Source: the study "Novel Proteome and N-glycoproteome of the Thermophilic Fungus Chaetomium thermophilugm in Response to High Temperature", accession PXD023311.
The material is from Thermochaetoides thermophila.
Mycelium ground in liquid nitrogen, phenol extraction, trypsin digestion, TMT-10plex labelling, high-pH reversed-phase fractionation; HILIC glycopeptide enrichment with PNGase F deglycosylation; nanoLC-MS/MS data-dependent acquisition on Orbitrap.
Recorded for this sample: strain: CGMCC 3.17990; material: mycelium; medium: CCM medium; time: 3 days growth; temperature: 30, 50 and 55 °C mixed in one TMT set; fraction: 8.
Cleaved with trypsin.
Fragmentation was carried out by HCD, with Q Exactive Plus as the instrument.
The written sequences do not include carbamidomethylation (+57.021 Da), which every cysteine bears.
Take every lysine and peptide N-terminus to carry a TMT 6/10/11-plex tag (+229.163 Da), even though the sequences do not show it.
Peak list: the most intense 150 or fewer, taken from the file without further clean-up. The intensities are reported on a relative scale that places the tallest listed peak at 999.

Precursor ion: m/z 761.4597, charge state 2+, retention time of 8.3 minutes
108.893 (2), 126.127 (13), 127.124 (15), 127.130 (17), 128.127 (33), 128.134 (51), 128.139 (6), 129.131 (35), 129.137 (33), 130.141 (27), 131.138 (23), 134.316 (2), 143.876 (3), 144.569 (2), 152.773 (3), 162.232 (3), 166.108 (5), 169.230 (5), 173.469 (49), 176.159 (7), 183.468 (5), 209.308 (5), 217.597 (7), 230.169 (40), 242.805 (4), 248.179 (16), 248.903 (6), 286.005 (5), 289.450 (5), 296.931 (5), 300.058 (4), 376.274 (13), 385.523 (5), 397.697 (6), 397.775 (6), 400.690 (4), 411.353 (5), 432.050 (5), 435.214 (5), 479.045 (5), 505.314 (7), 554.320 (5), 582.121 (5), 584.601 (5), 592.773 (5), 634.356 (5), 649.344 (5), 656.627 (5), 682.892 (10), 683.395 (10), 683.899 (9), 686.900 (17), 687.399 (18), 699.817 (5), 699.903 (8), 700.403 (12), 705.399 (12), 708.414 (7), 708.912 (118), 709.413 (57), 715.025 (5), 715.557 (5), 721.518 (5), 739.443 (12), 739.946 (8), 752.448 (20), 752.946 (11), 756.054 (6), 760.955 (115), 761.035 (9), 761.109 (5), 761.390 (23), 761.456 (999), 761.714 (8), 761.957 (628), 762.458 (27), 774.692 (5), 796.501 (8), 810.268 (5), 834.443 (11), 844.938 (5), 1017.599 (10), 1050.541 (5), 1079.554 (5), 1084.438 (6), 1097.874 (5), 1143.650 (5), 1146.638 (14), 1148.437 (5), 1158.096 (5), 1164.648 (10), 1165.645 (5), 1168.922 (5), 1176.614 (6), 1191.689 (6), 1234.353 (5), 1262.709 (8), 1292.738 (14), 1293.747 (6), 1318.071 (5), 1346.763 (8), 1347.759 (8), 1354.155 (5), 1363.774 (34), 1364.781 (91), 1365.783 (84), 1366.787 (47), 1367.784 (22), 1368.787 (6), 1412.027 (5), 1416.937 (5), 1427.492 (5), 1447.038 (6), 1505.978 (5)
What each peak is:
376.27,y1 +K
505.31,y2 +E
634.36,y3 +E
705.40,y4 +A
834.44,y5 +E
1191.69,y6 +K
1017.60,b5
1146.64,b6 +E
687.40,y4-18
752.45,p-18^2
761.46,p^2
230.17,cleaved tag
126.13,reporter
127.12,reporter
127.13,reporter
128.13,reporter
128.13,reporter
128.14,reporter
129.13,reporter
129.14,reporter
130.14,reporter
131.14,reporter
752.95,p-18^2 iso1
761.96,p^2 iso1
762.46,p^2 iso2
Sequence: TKEAEEK (0.90)
Molecular formula: C58[13C]12H119N12[15N]3O21; Explained intensity: 65%; Cleavages seen: 6 of 6; Protein match: Methyltransferase-like protein (CTHT_0004390, G0RZV9); Location: 2-8; Taxon: Chaetomium thermophilum; Neutral mass: 1520.905 Da; Order taken from the database: none